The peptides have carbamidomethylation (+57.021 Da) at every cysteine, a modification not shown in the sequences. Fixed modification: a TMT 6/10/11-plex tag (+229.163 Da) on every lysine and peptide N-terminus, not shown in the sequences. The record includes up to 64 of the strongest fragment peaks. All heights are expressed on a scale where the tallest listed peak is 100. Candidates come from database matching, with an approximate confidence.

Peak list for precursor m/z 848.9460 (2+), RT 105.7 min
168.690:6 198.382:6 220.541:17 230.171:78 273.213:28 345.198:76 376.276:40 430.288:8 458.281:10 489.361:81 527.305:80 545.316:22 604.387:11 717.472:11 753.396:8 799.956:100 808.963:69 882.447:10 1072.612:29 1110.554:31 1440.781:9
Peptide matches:
1. DIS[Phospho]PEEIDLK (prob. 99%)
Mods: phosphorylation on S3
Theoretical neutral mass: 1695.8738 Da
Error: +2.2 ppm
Explained intensity: 79%
Bond coverage: 7 of 9
Protein: Sorbin and SH3 domain-containing protein 1 (Sorbs1, Q62417)
Position in protein: 343-352
Observed mass: 1695.877 Da
Residues whose order the peaks leave open: P4-E6
Fragment ions:
168.690 6 ?
198.382 6 ?
220.541 17 ?
230.171 78 whole tag
273.213 28 ?
345.198 76 b1
376.276 40 y1
430.288 8 a2
458.281 10 b2
489.361 81 y2
527.305 80 b3-98
545.316 22 ?
604.387 11 y3
717.472 11 y4
753.396 8 b5-98
799.956 100 prec-98^2+
808.963 69 ?
882.447 10 b6-98
1072.612 29 y7
1110.554 31 b8-98
1440.781 9 ?

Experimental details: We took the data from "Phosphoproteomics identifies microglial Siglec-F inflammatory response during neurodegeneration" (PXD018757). Source species: Mus musculus. Enzymatic digestion was performed using trypsin. The fragments were produced by HCD.